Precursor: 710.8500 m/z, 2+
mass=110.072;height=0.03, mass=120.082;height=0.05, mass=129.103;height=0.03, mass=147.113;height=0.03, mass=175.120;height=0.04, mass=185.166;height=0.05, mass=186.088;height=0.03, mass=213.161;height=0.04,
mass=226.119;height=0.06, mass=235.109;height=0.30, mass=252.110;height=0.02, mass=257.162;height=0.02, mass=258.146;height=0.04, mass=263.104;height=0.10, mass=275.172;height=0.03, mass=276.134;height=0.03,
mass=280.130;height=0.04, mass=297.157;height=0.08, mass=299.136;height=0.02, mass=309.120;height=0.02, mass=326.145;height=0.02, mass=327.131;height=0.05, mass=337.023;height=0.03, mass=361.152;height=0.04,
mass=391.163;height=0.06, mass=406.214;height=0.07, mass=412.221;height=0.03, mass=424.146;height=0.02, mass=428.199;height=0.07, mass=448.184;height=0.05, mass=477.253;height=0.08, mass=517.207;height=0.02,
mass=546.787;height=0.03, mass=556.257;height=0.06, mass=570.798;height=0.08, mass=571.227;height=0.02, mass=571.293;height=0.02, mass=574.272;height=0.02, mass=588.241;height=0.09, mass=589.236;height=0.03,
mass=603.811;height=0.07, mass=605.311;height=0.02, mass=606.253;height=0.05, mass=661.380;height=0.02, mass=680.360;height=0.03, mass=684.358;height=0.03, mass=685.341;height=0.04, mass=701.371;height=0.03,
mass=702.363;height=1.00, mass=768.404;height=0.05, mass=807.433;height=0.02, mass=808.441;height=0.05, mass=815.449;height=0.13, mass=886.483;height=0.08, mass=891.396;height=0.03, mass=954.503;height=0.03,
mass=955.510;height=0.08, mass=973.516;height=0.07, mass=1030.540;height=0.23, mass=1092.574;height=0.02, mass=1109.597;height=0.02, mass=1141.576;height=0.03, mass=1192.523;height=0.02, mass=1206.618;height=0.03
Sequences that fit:
#1 DFQGSAIPQAMQK (confident)
Calculated monoisotopic mass: 1419.6816 Da | Intensity explained: 76% | Bond coverage: 11 of 12 | Source protein: Prostaglandin reductase 3 (PTGR3, Q8N4Q0) | Observed mass: 1419.685 Da | Order not shown by the fragments: D1-F2
Peaks accounted for: 120.082 is F immonium | 129.103 is y1-H2O | 147.113 is y1 | 186.088 is int(QG) | 226.119 is int(PQ) | 235.109 is a2 | 257.162 is y2-H2O | 258.146 is y2-NH3 | 263.104 is b2 | 275.172 is y2 | 276.134 is int(FQ) | 297.157 is int(PQA) | 391.163 is b3 | 406.214 is y3 | 428.199 is int(PQAM) | 448.184 is b4 | 477.253 is y4 | 517.207 is b5-H2O | 556.257 is int(PQAMQ) | 570.798 is y11-H2O^2 | 571.293 is y11-NH3^2 | 588.241 is b6-H2O | 605.311 is y5 | 606.253 is b6 | 685.341 is y6-NH3 | 702.363 is y6 | 815.449 is y7 | 886.483 is y8 | 955.510 is y9-H2O | 973.516 is y9 | 1030.540 is y10 | 1141.576 is y11-NH3

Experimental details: Source species: Homo sapiens. Fragmentation was carried out by HCD.